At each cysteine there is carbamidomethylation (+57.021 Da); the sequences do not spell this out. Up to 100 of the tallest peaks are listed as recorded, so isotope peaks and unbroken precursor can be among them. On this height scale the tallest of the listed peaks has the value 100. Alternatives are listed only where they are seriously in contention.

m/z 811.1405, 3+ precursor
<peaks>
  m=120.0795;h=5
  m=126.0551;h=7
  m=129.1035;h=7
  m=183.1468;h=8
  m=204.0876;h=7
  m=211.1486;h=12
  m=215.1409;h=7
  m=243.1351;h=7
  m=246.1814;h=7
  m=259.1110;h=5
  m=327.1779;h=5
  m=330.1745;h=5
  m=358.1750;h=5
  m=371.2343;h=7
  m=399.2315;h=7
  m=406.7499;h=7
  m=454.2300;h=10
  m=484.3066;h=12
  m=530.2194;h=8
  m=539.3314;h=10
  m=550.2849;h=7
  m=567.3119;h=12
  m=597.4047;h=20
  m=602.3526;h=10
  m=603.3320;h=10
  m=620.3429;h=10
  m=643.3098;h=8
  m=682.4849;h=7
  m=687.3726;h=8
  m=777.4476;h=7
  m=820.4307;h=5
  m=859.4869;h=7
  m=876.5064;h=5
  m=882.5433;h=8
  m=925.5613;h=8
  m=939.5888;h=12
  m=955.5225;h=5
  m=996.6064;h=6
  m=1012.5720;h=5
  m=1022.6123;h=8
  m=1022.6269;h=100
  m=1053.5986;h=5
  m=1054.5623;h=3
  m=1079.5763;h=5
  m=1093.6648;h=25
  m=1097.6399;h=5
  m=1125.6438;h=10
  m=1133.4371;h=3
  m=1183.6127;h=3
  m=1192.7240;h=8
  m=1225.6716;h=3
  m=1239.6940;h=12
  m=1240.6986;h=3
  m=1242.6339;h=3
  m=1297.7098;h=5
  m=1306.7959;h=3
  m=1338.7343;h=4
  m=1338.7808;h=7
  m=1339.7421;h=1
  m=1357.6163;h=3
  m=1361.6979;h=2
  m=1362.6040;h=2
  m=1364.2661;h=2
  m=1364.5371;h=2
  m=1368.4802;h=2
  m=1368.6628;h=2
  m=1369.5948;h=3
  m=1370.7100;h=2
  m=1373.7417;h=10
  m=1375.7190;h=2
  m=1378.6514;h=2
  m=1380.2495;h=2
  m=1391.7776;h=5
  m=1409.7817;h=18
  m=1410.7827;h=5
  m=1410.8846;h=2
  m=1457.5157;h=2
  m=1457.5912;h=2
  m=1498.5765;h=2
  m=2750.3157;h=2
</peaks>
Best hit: IKEIIITAGGENVAPIPIENLVK
Probability correct: 99%
Modifications: none
Monoisotopic mass: 2430.4098 Da
Backbone bonds with an ion: 13 of 22
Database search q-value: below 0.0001
Precursor neutral mass: 2430.400 Da
Order taken from the database: I1-E3, I6-G9, P17-I18, E19-L21, V22-K23
What each peak is: 129.1035 = y1-H2O, 215.1409 = IT internal, 243.1351 = EI internal, 246.1814 = y2, 371.2343 = b3, 406.7499 = y7^2, 454.2300 = PIEN internal, 484.3066 = b4, 567.3119 = PIENL internal, 597.4047 = b5, 602.3526 = y5, 620.3429 = b12^2, 925.5613 = y8, 939.5888 = b9, 996.6064 = b10, 1022.6269 = y9, 1093.6648 = y10, 1125.6438 = b11, 1192.7240 = y11, 1239.6940 = b12, 1240.6986 = b12 M+1, 1306.7959 = y12, 1338.7808 = b13, 1391.7776 = b14-H2O, 1409.7817 = b14, 1410.7827 = b14 M+1

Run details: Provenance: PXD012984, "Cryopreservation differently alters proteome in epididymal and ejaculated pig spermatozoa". The analysed material came from Sus scrofa domesticus. The study compares the proteome of fresh and frozen-thawed boar spermatozoa taken from the cauda epididymis and from the ejaculate of the same boars, which differ in how well they survive freezing. Four sperm sources (fresh and frozen-thawed, epididymal and ejaculated) were quantified by SWATH with three technical replicates each. Sample details: material: spermatozoa. Digestion was done with trypsin. The instrument in this experiment was TripleTOF 5600.